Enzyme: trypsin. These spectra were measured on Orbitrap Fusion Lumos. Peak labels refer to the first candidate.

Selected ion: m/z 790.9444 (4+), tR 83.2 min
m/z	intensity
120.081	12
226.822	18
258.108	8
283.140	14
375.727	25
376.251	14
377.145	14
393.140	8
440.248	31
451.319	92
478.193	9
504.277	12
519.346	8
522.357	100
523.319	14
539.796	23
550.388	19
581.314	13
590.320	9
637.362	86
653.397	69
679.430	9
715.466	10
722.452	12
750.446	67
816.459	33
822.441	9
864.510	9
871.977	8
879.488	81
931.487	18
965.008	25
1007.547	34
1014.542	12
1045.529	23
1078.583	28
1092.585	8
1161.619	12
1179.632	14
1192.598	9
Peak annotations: 451.319 is y1, 550.388 is y2, 679.430 is y3, 864.510 is y5, 519.346 is b2, 715.466 is b4, 822.441 is b12^2, 871.977 is b13^2, 965.008 is b15^2, 1014.542 is b16^2, 1092.585 is b18^2, 750.446 is y12-H2O^2
Putative peptide: [TMTpro]-TIPVPM[Oxidation]VVGHEYVGEVVGIGQEVK[TMTpro] - 90%
Error: -0.4 ppm; Intensity explained: 27%; Neutral mass: 3159.748 Da; Order not shown by the fragments: T1-I2, P3-V4, P5-Y12, G14-E15, V17-G18, G20-Q21
Likely also present: [TMTpro]-AFNIEQATFNDYMAK[TMTpro], charge 3, m/z 791.08; its peaks: 522.357 is y2, 523.319 is b2, 637.362 is b3, 653.397 is y3, 816.459 is y4, 879.488 is b5, 931.487 is y5, 1007.547 is b6, 1045.529 is y6, 1078.583 is b7, 1179.632 is b8, 1192.598 is y7